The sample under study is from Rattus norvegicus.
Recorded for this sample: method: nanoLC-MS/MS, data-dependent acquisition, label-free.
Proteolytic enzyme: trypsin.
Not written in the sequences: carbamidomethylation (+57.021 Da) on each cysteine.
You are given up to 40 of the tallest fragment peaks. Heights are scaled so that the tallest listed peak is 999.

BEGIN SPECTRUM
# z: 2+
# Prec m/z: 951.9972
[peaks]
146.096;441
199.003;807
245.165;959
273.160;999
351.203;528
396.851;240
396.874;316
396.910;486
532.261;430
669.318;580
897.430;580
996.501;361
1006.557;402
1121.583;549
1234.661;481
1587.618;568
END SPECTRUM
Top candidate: (+26)-VFMQHIDVLENSLGFK 35%
Observed mass: 1901.980 Da
Ions assigned: 273.160 -> b2, 245.165 -> a2, 669.318 -> b5, 897.430 -> b7, 1121.583 -> y10, 351.203 -> y3, 1234.661 -> y11, 532.261 -> b4, 1006.557 -> y9, 996.501 -> b8